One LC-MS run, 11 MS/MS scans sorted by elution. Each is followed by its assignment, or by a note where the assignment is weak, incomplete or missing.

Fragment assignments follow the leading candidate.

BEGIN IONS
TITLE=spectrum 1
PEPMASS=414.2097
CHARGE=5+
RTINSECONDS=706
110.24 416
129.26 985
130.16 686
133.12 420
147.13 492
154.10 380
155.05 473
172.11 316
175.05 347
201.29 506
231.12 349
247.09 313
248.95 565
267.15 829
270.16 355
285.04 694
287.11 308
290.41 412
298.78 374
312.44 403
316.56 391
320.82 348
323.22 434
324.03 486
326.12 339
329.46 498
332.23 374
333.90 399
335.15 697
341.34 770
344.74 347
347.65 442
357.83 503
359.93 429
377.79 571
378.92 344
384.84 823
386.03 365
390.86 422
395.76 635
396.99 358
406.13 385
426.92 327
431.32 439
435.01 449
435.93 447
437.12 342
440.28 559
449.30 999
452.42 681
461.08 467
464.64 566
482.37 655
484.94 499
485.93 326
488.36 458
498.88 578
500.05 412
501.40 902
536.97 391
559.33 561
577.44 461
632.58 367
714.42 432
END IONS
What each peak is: imm(H) (110.24), y(1) (147.13), y(3) (335.15), y(5) (577.44), y(6) (714.42)
Potential peptides:
#1 VEKHHHEVASAQHELGMK	fairly confident
Precursor mass error: +0.3 ppm; Explained intensity: 8%; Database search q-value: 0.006; Precursor neutral mass: 2066.012 Da

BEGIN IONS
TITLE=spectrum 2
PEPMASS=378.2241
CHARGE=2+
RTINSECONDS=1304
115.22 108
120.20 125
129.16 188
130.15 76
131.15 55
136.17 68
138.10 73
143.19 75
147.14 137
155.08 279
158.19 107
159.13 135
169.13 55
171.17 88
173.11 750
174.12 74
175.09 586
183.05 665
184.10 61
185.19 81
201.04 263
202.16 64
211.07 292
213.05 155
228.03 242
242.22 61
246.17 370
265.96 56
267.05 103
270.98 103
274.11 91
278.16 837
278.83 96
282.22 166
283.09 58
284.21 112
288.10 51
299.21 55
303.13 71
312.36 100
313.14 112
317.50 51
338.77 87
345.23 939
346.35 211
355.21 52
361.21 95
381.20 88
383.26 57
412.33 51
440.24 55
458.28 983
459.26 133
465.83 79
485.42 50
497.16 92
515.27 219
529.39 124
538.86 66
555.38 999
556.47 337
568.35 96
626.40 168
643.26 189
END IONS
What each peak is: a(2) (173.11), y(1) (175.09), b(2)-H2O (183.05), b(2) (201.04), y(2) (274.11), y(5)++ (278.16), y(3) (345.23), y(4)-H2O (440.24), y(4) (458.28), y(4) 13C (459.26), y(5) (555.38), y(5) 13C (556.47)
Potential peptides:
#1 AEPIAVR	fairly confident
Precursor mass error: -0.1 ppm; Explained intensity: 53%; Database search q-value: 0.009; Precursor neutral mass: 754.434 Da

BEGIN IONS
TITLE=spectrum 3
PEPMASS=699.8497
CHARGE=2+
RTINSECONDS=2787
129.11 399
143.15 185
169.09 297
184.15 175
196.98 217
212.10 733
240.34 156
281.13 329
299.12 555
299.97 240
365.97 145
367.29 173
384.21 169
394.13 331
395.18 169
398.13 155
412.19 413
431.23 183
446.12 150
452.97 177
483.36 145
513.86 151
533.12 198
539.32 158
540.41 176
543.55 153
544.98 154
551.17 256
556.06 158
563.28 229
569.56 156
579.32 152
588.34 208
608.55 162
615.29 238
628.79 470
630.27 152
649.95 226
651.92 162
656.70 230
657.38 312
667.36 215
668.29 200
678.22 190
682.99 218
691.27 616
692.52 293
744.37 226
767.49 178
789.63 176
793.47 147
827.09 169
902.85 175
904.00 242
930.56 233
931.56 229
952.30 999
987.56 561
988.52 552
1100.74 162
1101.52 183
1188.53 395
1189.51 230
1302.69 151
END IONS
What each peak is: no assignments
Potential peptides: not identified
Precursor neutral mass: 1397.685 Da

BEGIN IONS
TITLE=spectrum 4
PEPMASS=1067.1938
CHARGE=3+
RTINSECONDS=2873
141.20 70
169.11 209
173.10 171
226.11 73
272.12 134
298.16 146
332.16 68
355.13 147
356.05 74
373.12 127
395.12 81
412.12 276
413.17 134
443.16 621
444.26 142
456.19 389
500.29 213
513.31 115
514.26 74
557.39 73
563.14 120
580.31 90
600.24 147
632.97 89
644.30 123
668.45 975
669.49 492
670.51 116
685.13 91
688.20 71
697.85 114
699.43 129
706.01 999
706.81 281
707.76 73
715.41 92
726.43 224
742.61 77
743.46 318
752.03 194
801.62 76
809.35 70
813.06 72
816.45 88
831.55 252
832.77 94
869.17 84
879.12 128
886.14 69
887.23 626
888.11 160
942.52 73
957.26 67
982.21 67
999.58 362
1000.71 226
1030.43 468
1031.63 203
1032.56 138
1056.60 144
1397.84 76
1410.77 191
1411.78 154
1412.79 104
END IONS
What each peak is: no assignments
Potential peptides: unknown
Precursor neutral mass: 3198.560 Da

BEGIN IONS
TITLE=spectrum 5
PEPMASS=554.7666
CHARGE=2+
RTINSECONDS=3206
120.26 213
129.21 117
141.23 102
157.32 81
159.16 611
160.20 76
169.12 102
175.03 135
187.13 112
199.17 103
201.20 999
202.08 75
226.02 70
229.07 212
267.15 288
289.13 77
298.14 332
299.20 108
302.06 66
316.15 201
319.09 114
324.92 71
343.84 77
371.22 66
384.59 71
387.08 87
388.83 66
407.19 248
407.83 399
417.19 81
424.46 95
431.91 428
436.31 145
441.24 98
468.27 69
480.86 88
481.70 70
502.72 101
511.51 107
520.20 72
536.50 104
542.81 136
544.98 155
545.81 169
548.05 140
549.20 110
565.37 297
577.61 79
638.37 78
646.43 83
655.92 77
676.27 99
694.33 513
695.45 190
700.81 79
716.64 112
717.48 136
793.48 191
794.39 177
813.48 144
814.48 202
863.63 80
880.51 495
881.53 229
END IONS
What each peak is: imm(F) (120.26), a(2) (201.20), b(2) (229.07), y(2) (289.13), b(3)-H2O (298.14), b(3) (316.15), y(7)-H2O++ (431.91), y(3) (436.31), p-H2O++ (545.81), y(4) (565.37), y(5) (694.33), y(5) 13C (695.45), y(6) (793.48), y(7) (880.51), y(7) 13C (881.53)
Potential peptides:
#1 DLSVEEFNR	confident
Precursor mass error: -0.9 ppm; Explained intensity: 44%; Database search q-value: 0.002; Precursor neutral mass: 1107.519 Da

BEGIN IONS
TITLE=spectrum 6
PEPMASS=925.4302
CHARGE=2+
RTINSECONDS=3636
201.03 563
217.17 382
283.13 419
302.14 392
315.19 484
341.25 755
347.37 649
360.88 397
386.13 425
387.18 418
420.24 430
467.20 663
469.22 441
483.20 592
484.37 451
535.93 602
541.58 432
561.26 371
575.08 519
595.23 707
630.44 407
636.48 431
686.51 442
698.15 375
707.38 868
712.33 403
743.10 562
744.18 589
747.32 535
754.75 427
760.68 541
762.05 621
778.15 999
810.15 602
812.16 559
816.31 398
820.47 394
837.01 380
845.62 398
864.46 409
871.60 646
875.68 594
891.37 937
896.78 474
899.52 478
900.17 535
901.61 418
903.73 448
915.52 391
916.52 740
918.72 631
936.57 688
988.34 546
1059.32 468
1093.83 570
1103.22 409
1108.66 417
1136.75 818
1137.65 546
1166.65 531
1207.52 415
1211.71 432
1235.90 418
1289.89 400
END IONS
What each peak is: b(5)-H2O (483.20), y(7) (707.38), y(8) (778.15), y(9) (891.37), p-H2O++ (916.52), y(11) (1136.75), y(11) 13C (1137.65), y(12) (1207.52)
Potential peptides:
#1 AQAETAAANMLAGDASAMR	tentative
Precursor neutral mass: 1848.846 Da

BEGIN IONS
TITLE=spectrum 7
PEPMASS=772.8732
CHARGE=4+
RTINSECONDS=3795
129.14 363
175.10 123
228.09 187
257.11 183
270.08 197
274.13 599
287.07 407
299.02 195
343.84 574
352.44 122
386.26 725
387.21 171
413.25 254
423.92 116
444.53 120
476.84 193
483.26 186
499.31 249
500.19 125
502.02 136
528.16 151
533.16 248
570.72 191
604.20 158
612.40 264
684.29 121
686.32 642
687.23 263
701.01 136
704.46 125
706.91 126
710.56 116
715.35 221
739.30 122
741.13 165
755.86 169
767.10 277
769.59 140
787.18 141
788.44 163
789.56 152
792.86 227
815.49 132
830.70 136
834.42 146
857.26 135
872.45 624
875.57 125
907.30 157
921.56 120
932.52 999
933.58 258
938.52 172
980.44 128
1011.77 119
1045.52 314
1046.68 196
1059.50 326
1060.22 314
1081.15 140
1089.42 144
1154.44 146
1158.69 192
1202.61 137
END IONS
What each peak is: no assignments
Potential peptides: no reliable match
Precursor neutral mass: 3087.464 Da

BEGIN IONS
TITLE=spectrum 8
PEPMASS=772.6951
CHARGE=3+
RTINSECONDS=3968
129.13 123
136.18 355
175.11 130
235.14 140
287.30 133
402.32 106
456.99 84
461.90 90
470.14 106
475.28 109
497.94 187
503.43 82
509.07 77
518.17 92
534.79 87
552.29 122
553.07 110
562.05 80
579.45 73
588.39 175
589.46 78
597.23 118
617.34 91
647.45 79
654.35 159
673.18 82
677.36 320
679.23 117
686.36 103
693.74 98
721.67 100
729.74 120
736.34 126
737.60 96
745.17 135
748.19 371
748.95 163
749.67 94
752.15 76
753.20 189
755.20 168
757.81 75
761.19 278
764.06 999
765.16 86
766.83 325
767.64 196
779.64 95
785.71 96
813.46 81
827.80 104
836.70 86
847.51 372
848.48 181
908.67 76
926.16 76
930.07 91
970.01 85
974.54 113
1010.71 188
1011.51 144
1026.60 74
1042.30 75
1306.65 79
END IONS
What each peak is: imm(Y) (136.18), y(1) (175.11), b(4) (287.30), y(3) (402.32), b(14)++ (518.17), b(15)++ (562.05), b(16)-H2O++ (588.39), b(16)++ (597.23), b(8)-H2O (617.34), y(5) (677.36), y(6) (748.19), p-H2O+++ (766.83), y(7) (847.51), y(7) 13C (848.48), y(8) (1010.71), b(17) (1306.65)
Potential peptides:
#1 AAGSGGSFGAGSAGSALYVAC(+57.02)DNLR	fairly confident
Precursor mass error: +1.5 ppm; Explained intensity: 33%; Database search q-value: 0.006; Precursor neutral mass: 2315.063 Da

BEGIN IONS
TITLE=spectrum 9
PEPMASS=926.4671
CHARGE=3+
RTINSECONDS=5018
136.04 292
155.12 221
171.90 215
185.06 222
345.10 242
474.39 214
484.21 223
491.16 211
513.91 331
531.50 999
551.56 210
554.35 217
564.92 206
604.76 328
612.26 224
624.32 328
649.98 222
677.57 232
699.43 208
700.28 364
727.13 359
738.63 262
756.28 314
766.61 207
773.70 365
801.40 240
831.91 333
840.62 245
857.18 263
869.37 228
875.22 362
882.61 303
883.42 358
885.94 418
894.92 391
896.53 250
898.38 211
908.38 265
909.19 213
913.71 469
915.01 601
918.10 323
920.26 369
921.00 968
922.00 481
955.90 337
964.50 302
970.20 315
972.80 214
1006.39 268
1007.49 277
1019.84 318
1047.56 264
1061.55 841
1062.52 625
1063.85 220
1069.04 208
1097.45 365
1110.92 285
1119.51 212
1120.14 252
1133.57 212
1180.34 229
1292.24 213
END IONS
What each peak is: no assignments
Potential peptides: not identified
Precursor neutral mass: 2776.379 Da

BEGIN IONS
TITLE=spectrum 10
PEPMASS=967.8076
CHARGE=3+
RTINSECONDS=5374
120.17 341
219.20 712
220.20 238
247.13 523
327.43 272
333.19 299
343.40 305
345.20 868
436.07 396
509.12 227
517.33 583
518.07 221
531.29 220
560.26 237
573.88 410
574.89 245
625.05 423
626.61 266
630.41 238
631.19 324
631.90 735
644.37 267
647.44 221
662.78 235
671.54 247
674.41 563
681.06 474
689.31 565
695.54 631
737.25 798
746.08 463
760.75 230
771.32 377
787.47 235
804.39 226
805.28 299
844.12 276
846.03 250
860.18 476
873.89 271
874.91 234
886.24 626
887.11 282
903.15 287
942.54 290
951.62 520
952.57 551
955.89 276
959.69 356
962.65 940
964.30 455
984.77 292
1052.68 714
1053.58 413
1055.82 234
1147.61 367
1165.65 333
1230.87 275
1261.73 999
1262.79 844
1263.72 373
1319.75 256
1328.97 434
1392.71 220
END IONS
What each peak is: imm(F) (120.17), a(2) (219.20), b(2) (247.13), y(3) (345.20), y(5) (531.29), y(7) (689.31), y(8) (804.39), y(9) (951.62), y(10) (1052.68), y(10) 13C (1053.58), y(11) (1165.65), b(12) (1392.71)
Potential peptides:
#1 FVPPGREDFAYIDQTLTFDTGADGIR	fairly confident
Precursor mass error: +1.0 ppm; Explained intensity: 22%; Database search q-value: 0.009; Precursor neutral mass: 2900.401 Da

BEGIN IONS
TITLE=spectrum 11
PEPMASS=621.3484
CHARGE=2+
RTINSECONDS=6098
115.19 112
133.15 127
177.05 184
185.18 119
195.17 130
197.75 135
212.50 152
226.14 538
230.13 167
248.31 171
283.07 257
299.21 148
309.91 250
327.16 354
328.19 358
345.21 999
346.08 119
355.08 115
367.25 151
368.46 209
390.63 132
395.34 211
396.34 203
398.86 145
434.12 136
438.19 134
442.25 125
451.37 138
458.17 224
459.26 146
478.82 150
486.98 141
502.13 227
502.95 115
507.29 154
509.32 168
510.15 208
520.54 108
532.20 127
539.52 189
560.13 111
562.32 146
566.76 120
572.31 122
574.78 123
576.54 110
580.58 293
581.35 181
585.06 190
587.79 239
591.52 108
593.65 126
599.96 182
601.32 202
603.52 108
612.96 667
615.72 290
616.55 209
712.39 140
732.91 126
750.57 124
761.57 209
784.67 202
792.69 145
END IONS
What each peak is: a(2) (177.05), y(2)-H2O (230.13), y(3)-H2O (327.16), y(3)-NH3 (328.19), y(3) (345.21), b(4)-H2O (355.08), y(4) (458.17)
Potential peptides:
#1 GFPANLLALPQT	tentative
Precursor neutral mass: 1240.682 Da

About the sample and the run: Sample origin: Methylorubrum extorquens PA1. Enzyme: trypsin. Run on Orbitrap Fusion, fragmented with HCD. Fragment tolerance: 0.5 m/z.